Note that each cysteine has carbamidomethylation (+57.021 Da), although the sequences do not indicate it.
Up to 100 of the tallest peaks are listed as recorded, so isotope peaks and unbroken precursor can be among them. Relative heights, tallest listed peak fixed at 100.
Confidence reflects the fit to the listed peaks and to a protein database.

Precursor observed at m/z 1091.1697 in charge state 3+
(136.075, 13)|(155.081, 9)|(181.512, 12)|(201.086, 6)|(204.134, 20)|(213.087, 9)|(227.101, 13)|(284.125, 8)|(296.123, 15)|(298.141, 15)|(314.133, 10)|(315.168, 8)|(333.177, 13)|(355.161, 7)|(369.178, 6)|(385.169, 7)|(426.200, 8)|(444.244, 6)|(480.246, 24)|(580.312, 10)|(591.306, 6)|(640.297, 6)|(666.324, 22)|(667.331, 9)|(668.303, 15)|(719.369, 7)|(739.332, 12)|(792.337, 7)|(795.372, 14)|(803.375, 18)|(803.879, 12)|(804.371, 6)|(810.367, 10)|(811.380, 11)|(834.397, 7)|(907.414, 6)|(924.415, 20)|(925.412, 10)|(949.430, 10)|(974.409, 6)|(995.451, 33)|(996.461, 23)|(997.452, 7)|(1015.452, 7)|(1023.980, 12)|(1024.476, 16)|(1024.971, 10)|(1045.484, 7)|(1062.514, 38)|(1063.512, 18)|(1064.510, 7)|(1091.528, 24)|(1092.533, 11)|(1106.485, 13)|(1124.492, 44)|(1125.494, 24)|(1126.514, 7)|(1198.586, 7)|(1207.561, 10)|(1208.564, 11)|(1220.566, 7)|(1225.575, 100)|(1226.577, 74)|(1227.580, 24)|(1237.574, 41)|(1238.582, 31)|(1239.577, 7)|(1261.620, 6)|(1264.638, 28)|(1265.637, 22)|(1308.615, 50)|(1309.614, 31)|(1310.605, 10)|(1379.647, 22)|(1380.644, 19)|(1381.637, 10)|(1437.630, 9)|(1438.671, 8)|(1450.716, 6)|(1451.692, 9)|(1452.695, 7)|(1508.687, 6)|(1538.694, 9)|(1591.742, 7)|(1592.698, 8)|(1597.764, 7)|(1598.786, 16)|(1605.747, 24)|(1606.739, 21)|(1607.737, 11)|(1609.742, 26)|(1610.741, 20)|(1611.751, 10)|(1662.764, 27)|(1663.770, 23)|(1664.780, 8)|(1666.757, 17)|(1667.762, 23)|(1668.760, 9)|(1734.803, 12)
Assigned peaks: 136.08 Imm-Y | 155.08 internal GP | 201.09 internal EA | 204.13 y2 | 213.09 internal PD | 227.10 internal PE | 284.13 internal GPE | 298.14 internal PEA | 314.13 b3-NH3 | 315.17 y3-H2O | 333.18 y3 | 355.16 internal AGPE | 369.18 internal PEAA | 385.17 internal PDTA | 444.24 b4 | 480.25 y4 | 591.31 b5 | 666.32 y5 | 667.33 y5+i | 719.37 b6 | 795.37 y6 | 803.38 y14^2 | 803.88 y14^2+i | 834.40 b7 | 924.42 y7 | 925.41 y7+i | 949.43 b8 | 995.45 y8 | 996.46 y8+i | 1015.45 y19-NH3^2 | 1023.98 y19^2 | 1024.48 y19^2+i | 1024.97 y19^2+2i | 1045.48 b9-NH3 | 1062.51 b9 | 1063.51 b9+i | 1064.51 b9+2i | 1106.49 y9-H2O | 1124.49 y9 | 1125.49 y9+i | 1207.56 b10-H2O | 1208.56 b10-NH3 | 1220.57 y10-NH3 | 1225.58 b10 | 1226.58 b10+i | 1227.58 b10+2i | 1237.57 y10 | 1238.58 y10+i | 1239.58 y10+2i | 1308.62 y11 | 1309.61 y11+i | 1379.65 y12 | 1380.64 y12+i | 1381.64 y12+2i | 1508.69 y13 | 1538.69 b13 | 1591.74 b14-H2O | 1592.70 b14-NH3 | 1605.75 y14 | 1606.74 y14+i | 1607.74 y14+2i | 1609.74 b14 | 1610.74 b14+i | 1611.75 b14+2i | 1662.76 y15 | 1663.77 y15+i | 1664.78 y15+2i | 1666.76 b15 | 1667.76 b15+i | 1668.76 b15+2i
What it could be:
- KSDLFQDDLYPDTAGPEAALEAEEWFEGK, 99%
Modified residues: none | Monoisotopic mass: 3270.4881 Da | Share of listed intensity explained: 80% | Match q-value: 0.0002 | Source protein: Coronin-1C (CORO1C, Q9ULV4) | Residues: 353-381 | Organism: Homo sapiens | Residues whose order the peaks leave open: K1-L4, P11-T13, G28-K29

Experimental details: The sample material stems from Homo sapiens. Experimental condition: strain: HEK293T; material: cells; genotype: overexpression of FLAG-tagged LARS; extract: anti-FLAG affinity purification, in-gel digest of LARS band. The protein sample was treated with trypsin for digestion. The spectra were recorded on Orbitrap Eclipse.